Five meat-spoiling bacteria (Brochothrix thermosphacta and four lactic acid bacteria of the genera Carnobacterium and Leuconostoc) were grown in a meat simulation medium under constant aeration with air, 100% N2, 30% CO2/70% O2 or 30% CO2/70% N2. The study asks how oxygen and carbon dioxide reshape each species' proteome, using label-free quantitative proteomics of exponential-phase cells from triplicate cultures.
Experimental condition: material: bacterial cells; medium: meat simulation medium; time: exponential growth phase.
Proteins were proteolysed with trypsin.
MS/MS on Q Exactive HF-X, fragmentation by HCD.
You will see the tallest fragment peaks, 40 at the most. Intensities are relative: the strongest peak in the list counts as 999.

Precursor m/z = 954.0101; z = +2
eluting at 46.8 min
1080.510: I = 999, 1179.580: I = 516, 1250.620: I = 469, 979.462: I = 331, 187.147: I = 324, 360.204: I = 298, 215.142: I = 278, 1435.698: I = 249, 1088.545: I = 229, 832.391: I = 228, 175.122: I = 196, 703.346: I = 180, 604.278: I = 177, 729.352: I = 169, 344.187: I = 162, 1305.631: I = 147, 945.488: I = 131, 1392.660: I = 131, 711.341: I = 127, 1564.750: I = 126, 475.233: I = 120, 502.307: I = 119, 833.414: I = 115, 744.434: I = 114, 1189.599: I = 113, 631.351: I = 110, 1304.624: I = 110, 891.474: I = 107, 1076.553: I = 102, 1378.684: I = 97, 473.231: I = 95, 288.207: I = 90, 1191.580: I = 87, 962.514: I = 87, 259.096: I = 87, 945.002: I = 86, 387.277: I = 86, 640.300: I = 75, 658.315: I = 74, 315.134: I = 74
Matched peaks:
ion	m/z
y1	175.122
y10	1088.545
y11	1189.599
y12	1304.624
y15^2	833.414
precursor-H2O^2	945.002
precursor-NH3^2	945.488
y12 iso1	1305.631
Putative IDs:
  KITFLDTPGHAAFTTMR (confidence 90%)
Calculated monoisotopic mass: 1905.9771 Da
Precursor mass error: +15.0 ppm
Explained intensity: 15%
From protein: Translation initiation factor IF-2 (infB, A0A1D2K5S3)
Species: Brochothrix thermosphacta
Neutral mass: 1906.006 Da
Probable co-eluting peptide: TLEEGQAVTFEVEDGQR (2+), giving b2 215.142, b3 344.187, y3 360.204, b4 473.231, y4 475.233, y5 604.278, b6 658.315, y6 703.346, b7 729.352, y7 832.391, y8 979.462, y9 1080.510, y10 1179.580, y11 1250.620, y12 1378.684, y13 1435.698, y14 1564.750